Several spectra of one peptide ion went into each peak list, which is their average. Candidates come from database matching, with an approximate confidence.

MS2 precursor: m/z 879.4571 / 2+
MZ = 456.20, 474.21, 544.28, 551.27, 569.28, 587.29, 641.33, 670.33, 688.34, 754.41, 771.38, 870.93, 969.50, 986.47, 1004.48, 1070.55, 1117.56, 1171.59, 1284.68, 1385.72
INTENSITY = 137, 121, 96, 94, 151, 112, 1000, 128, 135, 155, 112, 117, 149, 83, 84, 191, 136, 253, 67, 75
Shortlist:
  DGSITLTTSQLPPHYK (0.99)
Elemental formula: C78H124N20O26 | Intensity explained: 97%
Peak assignments: 544.28 -> y4, 641.33 -> y5, 754.41 -> y6, 969.50 -> y8, 1070.55 -> y9, 1171.59 -> y10, 1284.68 -> y11, 1385.72 -> y12, 474.21 -> b5, 587.29 -> b6, 688.34 -> b7, 1004.48 -> b10, 1117.56 -> b11, 456.20 -> b5-H2O, 569.28 -> b6-H2O, 670.33 -> b7-H2O, 771.38 -> b8-H2O, 986.47 -> b10-H2O, 870.93 -> precursor-NH3++

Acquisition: Sampled organism(s): Zea mays. Dissociation method: CID.